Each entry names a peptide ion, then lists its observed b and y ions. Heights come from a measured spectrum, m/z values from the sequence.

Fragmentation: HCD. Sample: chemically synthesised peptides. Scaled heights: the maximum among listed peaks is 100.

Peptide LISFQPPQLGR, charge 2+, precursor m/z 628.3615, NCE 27
227.175 [15] b2
232.140 [2] y2
314.207 [9] b3
334.198 [7] y6²⁺
345.224 [2] y3
398.227 [2] y7²⁺
461.276 [2] b4
515.277 [2] y9²⁺
570.336 [6] y5
589.334 [7] b5
667.389 [100] y6
795.447 [15] y7
942.516 [9] y8
1029.548 [39] y9

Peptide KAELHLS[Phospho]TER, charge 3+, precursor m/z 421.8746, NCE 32
175.119 [100] y1
200.139 [8] b2
290.166 [21] b5²⁺
304.162 [18] y2
329.182 [11] b3
405.209 [64] y3
411.679 [98] y6²⁺
430.207 [3] b7²⁺
442.266 [24] b4
468.221 [51] y7²⁺
532.742 [4] y8²⁺
568.261 [65] y9²⁺
572.208 [28] y4
579.325 [41] b5
685.292 [12] y5
822.351 [9] y6
935.435 [5] y7

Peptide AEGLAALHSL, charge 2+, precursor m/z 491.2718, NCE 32
110.071 [29] immonium H
132.102 [2] y1
201.087 [98] b2
219.134 [6] y2
258.108 [90] b3
306.179 [2] y6²⁺
356.193 [100] y3
362.721 [1] y7²⁺
371.193 [6] b4
442.230 [2] b5
469.277 [25] y4
540.314 [34] y5
611.351 [67] y6
724.435 [8] y7
781.457 [56] y8
910.499 [3] y9